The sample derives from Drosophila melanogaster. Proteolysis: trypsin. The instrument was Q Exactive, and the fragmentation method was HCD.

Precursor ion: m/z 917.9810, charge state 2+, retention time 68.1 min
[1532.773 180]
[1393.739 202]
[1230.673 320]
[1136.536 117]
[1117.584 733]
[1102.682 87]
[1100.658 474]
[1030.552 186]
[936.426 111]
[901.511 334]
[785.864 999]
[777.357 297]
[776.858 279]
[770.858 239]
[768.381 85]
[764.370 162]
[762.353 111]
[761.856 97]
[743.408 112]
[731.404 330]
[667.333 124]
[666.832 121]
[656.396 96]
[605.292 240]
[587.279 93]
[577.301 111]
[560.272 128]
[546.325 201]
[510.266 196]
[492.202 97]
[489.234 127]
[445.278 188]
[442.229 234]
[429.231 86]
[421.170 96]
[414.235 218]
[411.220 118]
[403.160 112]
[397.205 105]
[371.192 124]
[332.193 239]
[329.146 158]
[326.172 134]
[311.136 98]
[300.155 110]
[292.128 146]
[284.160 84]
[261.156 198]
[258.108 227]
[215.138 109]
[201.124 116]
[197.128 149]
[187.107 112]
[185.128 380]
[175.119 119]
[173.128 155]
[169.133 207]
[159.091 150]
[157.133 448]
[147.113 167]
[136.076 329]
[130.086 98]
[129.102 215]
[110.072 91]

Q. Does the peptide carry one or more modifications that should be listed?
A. No, nothing to report.

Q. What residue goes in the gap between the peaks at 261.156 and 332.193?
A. The separation is 71.037, consistent with alanine (A) at residue mass 71.037.

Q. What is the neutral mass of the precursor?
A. 1833.947 Da, calculated as (m/z − 1.00728) × 2.

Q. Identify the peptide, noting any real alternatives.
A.
1. ALEGAYISEGLGQTLANK	0.99

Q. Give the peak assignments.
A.
m/z 129.102: y1-H2O
m/z 130.086: y1-NH3
m/z 136.076: imm. Y
m/z 147.113: y1
m/z 157.133: a2
m/z 173.128: IS-CO internal
m/z 185.128: b2
m/z 197.128: TL-H2O internal
m/z 201.124: IS internal
m/z 215.138: TL internal
m/z 258.108: EGA internal
m/z 261.156: y2
m/z 292.128: GAY internal
m/z 300.155: LEG internal
m/z 332.193: y3
m/z 371.192: b4
m/z 414.235: a5
m/z 421.170: EGAY internal
m/z 442.229: b5
m/z 445.278: y4
m/z 546.325: y5
m/z 577.301: a6
m/z 587.279: b6-H2O
m/z 605.292: b6
m/z 731.404: y7
m/z 901.511: y9
m/z 1030.552: y10
m/z 1117.584: y11
m/z 1230.673: y12
m/z 1393.739: y13